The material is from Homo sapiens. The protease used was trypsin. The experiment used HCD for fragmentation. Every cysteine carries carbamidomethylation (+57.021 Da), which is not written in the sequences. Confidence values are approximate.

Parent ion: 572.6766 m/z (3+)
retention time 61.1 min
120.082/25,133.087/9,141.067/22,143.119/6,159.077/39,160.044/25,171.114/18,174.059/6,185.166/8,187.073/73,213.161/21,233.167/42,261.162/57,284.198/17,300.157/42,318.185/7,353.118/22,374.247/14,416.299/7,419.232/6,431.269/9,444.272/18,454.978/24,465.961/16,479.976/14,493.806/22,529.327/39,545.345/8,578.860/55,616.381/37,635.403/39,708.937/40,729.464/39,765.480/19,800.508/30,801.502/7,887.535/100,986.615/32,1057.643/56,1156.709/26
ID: GELFLVAVSAIAEKLR (prob. 0.99)
Modifications: none
Molecular formula: C79H134N20O22
Theoretical neutral mass: 1714.9982 Da
Share of listed intensity explained: 85%
Protein: Interleukin-17 receptor D (IL17RD, Q8NFM7)
Residues: 447-462
Protein's organism: Homo sapiens
Stretches of unproven order: G1-E2, K14-R16
Peak annotations:
| m/z | ion |
|---|---|
| 416.299 | y3 |
| 545.345 | y4 |
| 616.381 | y5 |
| 729.464 | y6 |
| 800.508 | y7 |
| 887.535 | y8 |
| 444.272 | y8²⁺ |
| 986.615 | y9 |
| 493.806 | y9²⁺ |
| 1057.643 | y10 |
| 529.327 | y10²⁺ |
| 1156.709 | y11 |
| 578.860 | y11²⁺ |
| 635.403 | y12²⁺ |
| 708.937 | y13²⁺ |
| 765.480 | y14²⁺ |
| 187.073 | b2 |
| 300.157 | b3 |
| 159.077 | a2 |
| 143.119 | VA-CO internal |
| 171.114 | VA internal |
| 185.166 | LV-CO internal |
| 213.161 | LV internal |
| 233.167 | LF-CO internal |
| 261.162 | LF internal |
| 284.198 | LVA internal |
| 374.247 | LFL internal |
| 431.269 | FLVA internal |
| 120.082 | F immonium |